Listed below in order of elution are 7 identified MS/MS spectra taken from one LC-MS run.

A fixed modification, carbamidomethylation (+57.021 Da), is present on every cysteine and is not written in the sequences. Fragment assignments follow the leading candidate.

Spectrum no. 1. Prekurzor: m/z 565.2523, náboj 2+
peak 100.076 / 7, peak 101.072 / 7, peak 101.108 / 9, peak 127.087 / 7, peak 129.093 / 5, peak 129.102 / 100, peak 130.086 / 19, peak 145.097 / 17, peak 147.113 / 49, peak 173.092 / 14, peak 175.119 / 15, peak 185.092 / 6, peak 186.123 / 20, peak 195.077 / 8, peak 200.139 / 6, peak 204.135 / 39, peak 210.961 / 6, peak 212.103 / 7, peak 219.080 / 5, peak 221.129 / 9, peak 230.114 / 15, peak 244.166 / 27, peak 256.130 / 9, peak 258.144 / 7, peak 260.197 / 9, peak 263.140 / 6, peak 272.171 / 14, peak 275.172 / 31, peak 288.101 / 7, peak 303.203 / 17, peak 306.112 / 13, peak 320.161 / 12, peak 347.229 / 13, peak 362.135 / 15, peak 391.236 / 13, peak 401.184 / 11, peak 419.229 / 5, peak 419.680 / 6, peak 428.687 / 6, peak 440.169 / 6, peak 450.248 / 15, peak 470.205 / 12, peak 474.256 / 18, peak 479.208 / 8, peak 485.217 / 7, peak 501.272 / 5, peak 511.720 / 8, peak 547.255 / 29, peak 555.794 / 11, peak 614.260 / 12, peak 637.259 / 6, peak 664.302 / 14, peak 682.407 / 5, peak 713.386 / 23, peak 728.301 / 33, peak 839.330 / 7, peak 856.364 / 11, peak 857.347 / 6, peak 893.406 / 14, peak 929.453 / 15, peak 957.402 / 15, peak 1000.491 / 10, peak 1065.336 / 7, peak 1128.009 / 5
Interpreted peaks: y1 +R = 175.119, y3 +M(+15.99)Y = 485.217, y4 +E = 614.260, y5 +N = 728.301, y6 +Q = 856.364, y6++ = 428.687, y7 +T = 957.402, y7++ = 479.208, b2 +AT = 173.092, y5-CH4SO = 664.302, y6-NH3 = 839.330, y6-H2O++ = 419.680, y7-CH4SO = 893.406, y7-H2O++ = 470.205, b3-H2O = 256.130, a2 = 145.097, Q immonium = 101.072
ID: ATTQNEM(+15.99)YR, confident
PTMs: oxidation on M7
Formula: C45H72N14O18S
Calculated monoisotopic mass: 1128.4870 Da
Cleavages seen: 6 of 8
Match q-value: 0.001
Taxon: Marchantia polymorpha

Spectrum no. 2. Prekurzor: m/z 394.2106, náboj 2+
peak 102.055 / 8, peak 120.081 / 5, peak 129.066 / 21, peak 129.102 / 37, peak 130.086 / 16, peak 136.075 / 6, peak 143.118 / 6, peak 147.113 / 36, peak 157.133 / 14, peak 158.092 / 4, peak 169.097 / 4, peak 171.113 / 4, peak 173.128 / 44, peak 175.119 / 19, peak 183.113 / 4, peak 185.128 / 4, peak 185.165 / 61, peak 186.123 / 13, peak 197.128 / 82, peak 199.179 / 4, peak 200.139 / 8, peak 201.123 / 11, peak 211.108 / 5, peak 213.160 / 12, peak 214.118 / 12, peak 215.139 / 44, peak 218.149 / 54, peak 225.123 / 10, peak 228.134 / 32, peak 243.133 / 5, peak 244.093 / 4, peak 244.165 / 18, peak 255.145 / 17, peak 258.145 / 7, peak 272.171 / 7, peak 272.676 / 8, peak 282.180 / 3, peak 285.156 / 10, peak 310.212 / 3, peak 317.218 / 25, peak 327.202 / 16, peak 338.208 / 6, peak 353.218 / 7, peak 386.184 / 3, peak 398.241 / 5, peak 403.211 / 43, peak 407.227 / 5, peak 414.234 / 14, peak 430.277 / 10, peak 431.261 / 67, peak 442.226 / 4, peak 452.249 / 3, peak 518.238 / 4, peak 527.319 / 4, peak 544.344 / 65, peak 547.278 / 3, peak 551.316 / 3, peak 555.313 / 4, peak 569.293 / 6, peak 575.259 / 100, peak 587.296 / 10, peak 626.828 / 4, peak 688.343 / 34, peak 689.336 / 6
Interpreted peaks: y1 +R = 175.119, y2 +P = 272.171, y3 +M = 403.211, y4 +D = 518.238, y5 +G = 575.259, y6 +L = 688.343, b2 +VL = 213.160, y1-NH3 = 158.092, y2-NH3 = 255.145, y3-NH3 = 386.184, a2 = 185.165
ID: VLGDMPR, confident
PTMs: none
Formula: C33H58N10O10S
Calculated monoisotopic mass: 786.4058 Da
Cleavages seen: 6 of 6
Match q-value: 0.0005
Taxon: Marchantia polymorpha

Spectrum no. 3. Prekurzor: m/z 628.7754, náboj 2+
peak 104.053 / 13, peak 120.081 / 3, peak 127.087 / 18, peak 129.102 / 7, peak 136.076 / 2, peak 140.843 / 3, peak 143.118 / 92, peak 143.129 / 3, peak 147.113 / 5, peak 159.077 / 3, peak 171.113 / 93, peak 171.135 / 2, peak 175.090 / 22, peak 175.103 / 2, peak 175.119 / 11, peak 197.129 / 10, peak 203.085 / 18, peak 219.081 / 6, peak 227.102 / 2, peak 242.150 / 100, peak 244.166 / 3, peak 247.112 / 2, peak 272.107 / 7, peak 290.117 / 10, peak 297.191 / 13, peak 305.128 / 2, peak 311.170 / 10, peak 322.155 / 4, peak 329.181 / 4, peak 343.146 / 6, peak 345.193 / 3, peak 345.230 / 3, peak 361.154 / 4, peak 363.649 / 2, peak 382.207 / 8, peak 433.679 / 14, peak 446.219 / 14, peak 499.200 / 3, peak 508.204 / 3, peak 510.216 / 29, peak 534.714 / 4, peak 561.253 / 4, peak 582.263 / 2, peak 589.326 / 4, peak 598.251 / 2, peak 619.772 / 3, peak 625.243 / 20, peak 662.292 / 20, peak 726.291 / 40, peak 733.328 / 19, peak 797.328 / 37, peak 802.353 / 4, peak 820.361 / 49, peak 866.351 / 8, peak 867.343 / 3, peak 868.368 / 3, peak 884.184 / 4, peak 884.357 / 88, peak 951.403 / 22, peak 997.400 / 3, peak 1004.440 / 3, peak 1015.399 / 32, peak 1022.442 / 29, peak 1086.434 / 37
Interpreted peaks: y1 +R = 175.119, y2 +M(+15.99) = 322.155, y4 +GM = 510.216, y5 +D = 625.243, y6 +T = 726.291, y6++ = 363.649, y7 +A = 797.328, y8 +S = 884.357, y9 +M = 1015.399, y9++ = 508.204, y10 +A = 1086.434, b2 +AV = 171.113, b3 +A = 242.150, y2-NH3 = 305.128, y4-CH4SO = 446.219, y6-CH4SO = 662.292, y7-CH4SO = 733.328, y8-CH4SO = 820.361, y8-H2O = 866.351, y8-H2O++ = 433.679, y9-CH4SO = 951.403, y9-H2O++ = 499.200, y10-CH4SO = 1022.442, y10-H2O++ = 534.714, a2 = 143.118, parent-H2O++ = 619.772, SA internal = 159.077, AM-CO internal = 175.090, AM internal = 203.085, MS internal = 219.081, AMS-H2O internal = 272.107, AMS internal = 290.117, AMSA internal = 361.154, M immonium = 104.053
ID: AVAMSATDGMM(+15.99)R, confident
PTMs: oxidation on M11
Formula: C48H85N15O18S3
Calculated monoisotopic mass: 1255.5359 Da
Cleavages seen: 9 of 11
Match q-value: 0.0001
Taxon: Marchantia polymorpha

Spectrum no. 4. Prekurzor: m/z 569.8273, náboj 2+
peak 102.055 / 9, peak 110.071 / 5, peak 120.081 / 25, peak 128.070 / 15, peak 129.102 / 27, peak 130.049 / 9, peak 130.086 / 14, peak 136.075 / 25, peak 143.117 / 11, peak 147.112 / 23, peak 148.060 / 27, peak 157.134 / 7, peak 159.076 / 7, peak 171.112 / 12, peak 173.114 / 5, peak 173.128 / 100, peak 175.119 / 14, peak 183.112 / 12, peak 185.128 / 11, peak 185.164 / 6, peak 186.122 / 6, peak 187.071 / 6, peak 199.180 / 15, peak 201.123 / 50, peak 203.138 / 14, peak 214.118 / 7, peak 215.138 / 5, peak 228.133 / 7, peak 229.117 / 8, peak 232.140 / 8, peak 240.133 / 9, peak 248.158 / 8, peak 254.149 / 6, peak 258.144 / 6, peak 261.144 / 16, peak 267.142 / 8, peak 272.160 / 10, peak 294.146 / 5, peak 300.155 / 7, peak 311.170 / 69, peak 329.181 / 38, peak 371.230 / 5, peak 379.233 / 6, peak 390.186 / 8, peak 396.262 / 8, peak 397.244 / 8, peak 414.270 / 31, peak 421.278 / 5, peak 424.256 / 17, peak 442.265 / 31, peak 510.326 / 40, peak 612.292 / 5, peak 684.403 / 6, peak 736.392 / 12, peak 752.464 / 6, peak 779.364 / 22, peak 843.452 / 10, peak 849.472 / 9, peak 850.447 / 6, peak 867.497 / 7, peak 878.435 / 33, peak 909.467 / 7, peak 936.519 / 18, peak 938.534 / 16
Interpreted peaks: y2 +IA = 203.138, y5 +PPL = 510.326, y7 +NK = 752.464, y8 +D = 867.497, y9 +A = 938.534, b2 +SI = 201.123, b3 +A = 272.160, b9 = 936.519, y2-H2O = 185.128, y8-H2O = 849.472, b2-H2O = 183.112, b3-H2O = 254.149, b6-NH3 = 612.292, a2 = 173.128, IAD internal = 300.155, PPLI internal = 421.278
ID: SIADNKPPLIA, confident
PTMs: none
Formula: C51H87N13O16
Calculated monoisotopic mass: 1137.6394 Da
Cleavages seen: 5 of 10
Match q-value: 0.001
Taxon: Marchantia polymorpha

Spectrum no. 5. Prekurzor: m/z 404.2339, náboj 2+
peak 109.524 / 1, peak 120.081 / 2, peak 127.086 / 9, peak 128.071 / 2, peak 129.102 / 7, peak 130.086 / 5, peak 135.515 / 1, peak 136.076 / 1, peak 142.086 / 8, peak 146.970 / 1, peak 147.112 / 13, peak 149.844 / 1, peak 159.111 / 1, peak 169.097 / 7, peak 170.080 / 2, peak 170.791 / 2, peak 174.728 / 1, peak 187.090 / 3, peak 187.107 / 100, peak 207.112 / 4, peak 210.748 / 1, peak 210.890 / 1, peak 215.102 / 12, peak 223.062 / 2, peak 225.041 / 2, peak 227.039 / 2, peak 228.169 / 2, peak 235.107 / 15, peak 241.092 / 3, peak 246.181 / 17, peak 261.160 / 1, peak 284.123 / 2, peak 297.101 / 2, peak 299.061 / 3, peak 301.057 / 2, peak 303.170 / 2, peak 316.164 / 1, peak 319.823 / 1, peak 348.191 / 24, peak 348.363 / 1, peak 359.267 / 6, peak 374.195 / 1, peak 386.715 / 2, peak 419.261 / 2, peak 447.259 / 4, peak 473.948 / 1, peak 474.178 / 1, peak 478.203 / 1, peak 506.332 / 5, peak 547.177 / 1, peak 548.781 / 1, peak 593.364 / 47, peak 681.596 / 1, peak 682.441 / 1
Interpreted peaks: y1 +K = 147.112, y2 +V = 246.181, y3 +L = 359.267, y4 +F = 506.332, y5 +S = 593.364, b2 +DV = 215.102, y1-H2O = 129.102, y1-NH3 = 130.086, y2-H2O = 228.169, b3-H2O = 284.123, a2 = 187.107, SF-CO internal = 207.112, SF internal = 235.107, FL internal = 261.160, SFL internal = 348.191, VSFL internal = 447.259, F immonium = 120.081
ID: DVSFLVK, confident
PTMs: none
Formula: C38H62N8O11
Calculated monoisotopic mass: 806.4538 Da
Cleavages seen: 5 of 6
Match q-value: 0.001
Taxon: Marchantia polymorpha

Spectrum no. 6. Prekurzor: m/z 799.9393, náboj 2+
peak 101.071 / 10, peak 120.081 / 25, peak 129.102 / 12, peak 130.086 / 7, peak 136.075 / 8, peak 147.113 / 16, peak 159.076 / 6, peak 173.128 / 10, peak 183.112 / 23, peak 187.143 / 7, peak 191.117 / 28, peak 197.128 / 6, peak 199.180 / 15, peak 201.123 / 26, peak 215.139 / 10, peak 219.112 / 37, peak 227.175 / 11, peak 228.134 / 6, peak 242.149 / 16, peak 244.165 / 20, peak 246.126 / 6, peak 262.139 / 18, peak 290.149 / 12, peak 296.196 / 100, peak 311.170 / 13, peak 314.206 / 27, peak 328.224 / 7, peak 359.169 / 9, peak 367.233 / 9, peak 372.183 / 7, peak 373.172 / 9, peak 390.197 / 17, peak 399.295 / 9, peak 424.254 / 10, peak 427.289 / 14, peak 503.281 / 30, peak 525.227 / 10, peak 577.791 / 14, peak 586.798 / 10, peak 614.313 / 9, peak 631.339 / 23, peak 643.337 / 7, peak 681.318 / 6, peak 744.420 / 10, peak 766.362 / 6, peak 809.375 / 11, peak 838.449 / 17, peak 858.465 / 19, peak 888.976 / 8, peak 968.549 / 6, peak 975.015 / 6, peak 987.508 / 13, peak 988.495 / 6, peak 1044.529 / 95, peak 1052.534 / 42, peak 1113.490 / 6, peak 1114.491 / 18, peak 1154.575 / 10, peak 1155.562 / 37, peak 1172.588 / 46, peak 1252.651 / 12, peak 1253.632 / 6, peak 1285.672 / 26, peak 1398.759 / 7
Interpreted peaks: y1 +K = 147.113, y2 +D = 262.139, y3 +Q = 390.197, y4 +L = 503.281, y5 +Q = 631.339, y6 +I = 744.420, y7 +N = 858.465, y8 +E = 987.508, y9 +G = 1044.529, y10 +Q = 1172.588, y10++ = 586.798, y11 +L = 1285.672, y11++ = 643.337, y12 +L = 1398.759, b2 +VT = 201.123, b3 +L = 314.206, b4 +L = 427.289, y1-H2O = 129.102, y1-NH3 = 130.086, y3-H2O = 372.183, y3-NH3 = 373.172, y5-NH3 = 614.313, y10-H2O = 1154.575, y10-NH3 = 1155.562, y10-H2O++ = 577.791, b2-H2O = 183.112, b3-H2O = 296.196, a2 = 173.128, a4 = 399.295, TL-CO internal = 187.143, TL-H2O internal = 197.128, LL-CO internal = 199.180, TL internal = 215.139, LL internal = 227.175, NI internal = 228.134, LQ internal = 242.149, TLL internal = 328.224, Q immonium = 101.071
ID: VTLLQGENIQLQDK, confident
PTMs: none
Formula: C69H119N19O24
Calculated monoisotopic mass: 1597.8675 Da
Cleavages seen: 12 of 13
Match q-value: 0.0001
Taxon: Marchantia polymorpha

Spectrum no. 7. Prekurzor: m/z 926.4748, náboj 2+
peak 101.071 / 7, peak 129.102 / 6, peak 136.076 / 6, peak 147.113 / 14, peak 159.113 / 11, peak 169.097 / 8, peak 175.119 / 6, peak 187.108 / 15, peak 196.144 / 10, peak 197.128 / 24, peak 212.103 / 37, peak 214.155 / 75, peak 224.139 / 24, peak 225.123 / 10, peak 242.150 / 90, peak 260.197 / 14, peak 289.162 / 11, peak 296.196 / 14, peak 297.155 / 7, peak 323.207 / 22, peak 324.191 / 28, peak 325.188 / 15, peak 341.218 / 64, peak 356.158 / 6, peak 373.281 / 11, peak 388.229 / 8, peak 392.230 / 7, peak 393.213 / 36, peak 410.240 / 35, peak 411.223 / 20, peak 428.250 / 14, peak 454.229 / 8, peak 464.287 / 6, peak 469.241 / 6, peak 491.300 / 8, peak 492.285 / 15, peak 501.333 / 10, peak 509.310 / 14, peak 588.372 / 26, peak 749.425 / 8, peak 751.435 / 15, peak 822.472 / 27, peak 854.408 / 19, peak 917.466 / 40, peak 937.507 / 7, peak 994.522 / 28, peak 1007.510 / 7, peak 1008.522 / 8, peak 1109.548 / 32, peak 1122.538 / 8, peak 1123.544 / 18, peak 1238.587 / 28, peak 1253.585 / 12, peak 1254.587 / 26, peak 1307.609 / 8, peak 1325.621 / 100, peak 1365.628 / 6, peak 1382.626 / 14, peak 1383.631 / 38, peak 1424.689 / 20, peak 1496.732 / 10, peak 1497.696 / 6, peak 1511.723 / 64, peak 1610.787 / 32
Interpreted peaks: y1 +K = 147.113, y2 +L = 260.197, y3 +L = 373.281, y5 +SQ = 588.372, y6 +Y = 751.435, y7 +A = 822.472, y8 +D = 937.507, y9 +G = 994.522, y10 +D = 1109.548, y11 +E = 1238.587, y12 +S = 1325.621, y13 +V = 1424.689, y14 +S = 1511.723, y15 +V = 1610.787, b2 +QL = 242.150, b3 +V = 341.218, b4 +S = 428.250, y1-H2O = 129.102, y12-H2O = 1307.609, b2-H2O = 224.139, b2-NH3 = 225.123, b3-H2O = 323.207, b3-NH3 = 324.191, b4-H2O = 410.240, b4-NH3 = 411.223, b5-H2O = 509.310, a1 = 101.071, a2 = 214.155, parent-H2O++ = 917.466, VS-CO internal = 159.113, VS-H2O internal = 169.097, VS internal = 187.108, Y immonium = 136.076
ID: QLVSVSEDGDAYSQLLK, confident
PTMs: none
Formula: C80H130N20O30
Calculated monoisotopic mass: 1850.9262 Da
Cleavages seen: 14 of 16
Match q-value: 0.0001
Likely also present: GSPNIEMDEETFLVNR [z=2] - y1 = 175.119, y2 = 289.162, b4 = 356.158, y3 = 388.229, b5 = 469.241, y6 = 749.425, y8 = 1007.510, y9 = 1122.538, y10 = 1253.585, y11 = 1382.626

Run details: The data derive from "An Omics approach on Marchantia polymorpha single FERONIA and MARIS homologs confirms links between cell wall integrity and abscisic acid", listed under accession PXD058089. The sample was prepared from Marchantia polymorpha. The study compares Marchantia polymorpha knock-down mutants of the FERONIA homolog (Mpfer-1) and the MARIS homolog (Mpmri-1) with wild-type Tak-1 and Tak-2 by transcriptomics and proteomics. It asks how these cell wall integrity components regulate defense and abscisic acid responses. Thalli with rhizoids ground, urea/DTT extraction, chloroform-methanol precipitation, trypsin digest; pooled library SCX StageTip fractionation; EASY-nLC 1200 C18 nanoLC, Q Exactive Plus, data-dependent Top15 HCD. Experimental condition: run type: fraction series; material: thallus with rhizoids; pooled conditions: Tak-1, Tak-2, Mpfer-1, Mpmri-1; extract: strong cation exchange fractionation; fraction: SCX fraction 5. The peptides come from proteins digested with trypsin. Acquired on Q Exactive Plus with HCD.